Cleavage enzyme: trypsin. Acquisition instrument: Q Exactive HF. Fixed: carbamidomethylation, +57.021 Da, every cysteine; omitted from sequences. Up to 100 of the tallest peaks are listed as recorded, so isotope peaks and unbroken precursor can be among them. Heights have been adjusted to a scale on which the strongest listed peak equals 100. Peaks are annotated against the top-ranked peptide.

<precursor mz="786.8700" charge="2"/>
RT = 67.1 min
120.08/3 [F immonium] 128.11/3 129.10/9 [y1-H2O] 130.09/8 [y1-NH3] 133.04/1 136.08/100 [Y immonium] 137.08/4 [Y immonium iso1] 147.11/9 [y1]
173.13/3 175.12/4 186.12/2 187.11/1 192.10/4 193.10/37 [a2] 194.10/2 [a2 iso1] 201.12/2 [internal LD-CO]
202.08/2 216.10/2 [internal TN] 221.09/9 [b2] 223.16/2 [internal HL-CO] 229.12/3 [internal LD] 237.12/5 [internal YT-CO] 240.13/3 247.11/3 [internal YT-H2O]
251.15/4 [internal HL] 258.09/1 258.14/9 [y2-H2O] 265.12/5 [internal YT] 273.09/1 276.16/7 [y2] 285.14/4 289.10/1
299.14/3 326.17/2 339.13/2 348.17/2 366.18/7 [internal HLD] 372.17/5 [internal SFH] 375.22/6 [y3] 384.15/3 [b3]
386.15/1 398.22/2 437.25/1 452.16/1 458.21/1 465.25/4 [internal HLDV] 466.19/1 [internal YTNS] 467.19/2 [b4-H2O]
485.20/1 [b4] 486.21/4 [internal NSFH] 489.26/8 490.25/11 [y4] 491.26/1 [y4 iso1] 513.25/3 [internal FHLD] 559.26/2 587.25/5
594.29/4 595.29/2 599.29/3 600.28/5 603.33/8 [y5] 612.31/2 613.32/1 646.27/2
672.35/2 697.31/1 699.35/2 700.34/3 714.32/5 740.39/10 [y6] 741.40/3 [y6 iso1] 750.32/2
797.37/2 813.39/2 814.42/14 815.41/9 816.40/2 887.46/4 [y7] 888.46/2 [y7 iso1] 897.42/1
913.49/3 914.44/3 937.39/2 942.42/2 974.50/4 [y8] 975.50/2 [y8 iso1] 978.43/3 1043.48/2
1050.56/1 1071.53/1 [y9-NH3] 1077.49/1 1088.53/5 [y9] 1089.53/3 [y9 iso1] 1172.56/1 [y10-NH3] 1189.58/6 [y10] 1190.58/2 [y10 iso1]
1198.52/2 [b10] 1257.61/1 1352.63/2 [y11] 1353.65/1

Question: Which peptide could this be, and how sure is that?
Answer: GYYTNSFHLDVEK [almost certain]

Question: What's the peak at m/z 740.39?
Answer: m/z 740.39 = y6; the last 6 residues (HLDVEK), charge 1+.

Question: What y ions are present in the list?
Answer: y1, y2, y3, y4, y5, y6, y7, y8, y9, y10 and y11.

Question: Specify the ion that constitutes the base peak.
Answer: The ion observed at m/z 136.08 is Y immonium. It represents the immonium ion of tyrosine.